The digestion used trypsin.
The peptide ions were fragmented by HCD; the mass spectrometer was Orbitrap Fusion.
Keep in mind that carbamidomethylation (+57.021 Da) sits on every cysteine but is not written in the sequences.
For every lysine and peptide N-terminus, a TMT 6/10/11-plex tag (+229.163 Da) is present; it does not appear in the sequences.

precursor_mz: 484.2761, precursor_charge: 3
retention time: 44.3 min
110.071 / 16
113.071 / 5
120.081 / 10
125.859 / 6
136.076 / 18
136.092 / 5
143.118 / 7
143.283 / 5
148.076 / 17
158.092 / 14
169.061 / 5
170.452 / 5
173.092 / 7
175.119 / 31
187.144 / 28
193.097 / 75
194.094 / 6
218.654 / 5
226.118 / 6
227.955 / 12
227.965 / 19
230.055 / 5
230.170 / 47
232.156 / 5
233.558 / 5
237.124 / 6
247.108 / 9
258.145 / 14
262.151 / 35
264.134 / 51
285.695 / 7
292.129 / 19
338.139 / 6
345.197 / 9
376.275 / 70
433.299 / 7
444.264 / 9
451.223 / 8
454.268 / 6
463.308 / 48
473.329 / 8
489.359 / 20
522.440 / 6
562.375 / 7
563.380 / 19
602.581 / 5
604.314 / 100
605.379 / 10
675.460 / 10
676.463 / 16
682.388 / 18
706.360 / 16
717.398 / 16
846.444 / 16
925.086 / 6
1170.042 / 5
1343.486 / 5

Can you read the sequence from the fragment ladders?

Precursor at m/z 484.2761 and 3+, hence neutral mass 1449.806 Da.

From a start of water plus a proton (19.018), the y ions read from the C-terminal end:
y1 376.275: +357.257 = K(+229.16)
y2 463.308: +87.033 = S
y4 605.379: +142.071 = possibly A + A
Taking the last y ion from MH+ leaves 845.43 = a gap, left open

b series (read from the N-terminus; start 1.007, a proton):
b? 604.314: +603.307 = a gap, left open
b? 717.398: +113.084 = L/I
b? 846.444: +129.046 = E

These singly charged ions give only part of the sequence: <603.307>LE<142.071>SK. L is written for L/I.

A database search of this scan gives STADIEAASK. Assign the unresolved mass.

603.307 Da is (tmt)-STAD, whose residues add up to 603.307.
142.071 Da is AA, whose residues add up to 142.074.
Calculated mass 1449.808 Da; observed 1449.806 Da.

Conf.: fairly high, 95%
Identified fragments:
- 230.170: whole tag
- 232.156: y2++
- 345.197: y8+++
- 376.275: y1
- 463.308: y2
- 604.314: b4
- 605.379: y4
- 717.398: b5
- 846.444: b6